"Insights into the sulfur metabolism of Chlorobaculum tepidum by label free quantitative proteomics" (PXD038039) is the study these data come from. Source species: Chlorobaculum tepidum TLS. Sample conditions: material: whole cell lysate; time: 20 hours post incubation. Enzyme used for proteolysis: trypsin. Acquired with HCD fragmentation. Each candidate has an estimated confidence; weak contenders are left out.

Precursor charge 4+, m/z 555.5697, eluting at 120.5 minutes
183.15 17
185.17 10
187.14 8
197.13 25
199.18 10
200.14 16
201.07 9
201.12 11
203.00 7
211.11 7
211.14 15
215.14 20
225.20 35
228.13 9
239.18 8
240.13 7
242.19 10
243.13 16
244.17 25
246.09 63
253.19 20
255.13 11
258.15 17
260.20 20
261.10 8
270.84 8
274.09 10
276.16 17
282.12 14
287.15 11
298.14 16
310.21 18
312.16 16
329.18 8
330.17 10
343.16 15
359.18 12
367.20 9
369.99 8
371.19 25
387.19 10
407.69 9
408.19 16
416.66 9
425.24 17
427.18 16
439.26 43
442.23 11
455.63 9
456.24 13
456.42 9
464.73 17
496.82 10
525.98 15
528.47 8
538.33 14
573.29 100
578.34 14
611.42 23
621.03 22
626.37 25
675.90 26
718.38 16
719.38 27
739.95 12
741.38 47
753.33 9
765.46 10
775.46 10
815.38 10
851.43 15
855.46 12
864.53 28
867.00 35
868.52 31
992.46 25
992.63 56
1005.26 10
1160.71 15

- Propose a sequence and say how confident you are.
  MNLKPLADRVIVKPAPAEEK
How sure: confident

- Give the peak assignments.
  573.29: y5
246.09: b2
741.38: y7
867.00: y16^2
675.90: b12^2
626.37: b11^2
371.19: y7^2
621.03: y17^3
276.16: y2
258.15: y2-H2O
427.18: PAEE internal
298.14: PAE internal
525.98: b14^3
578.34: y16^3
359.18: b3
739.95: b13^2
287.15: y5^2
387.19: y3-H2O
240.13: APA internal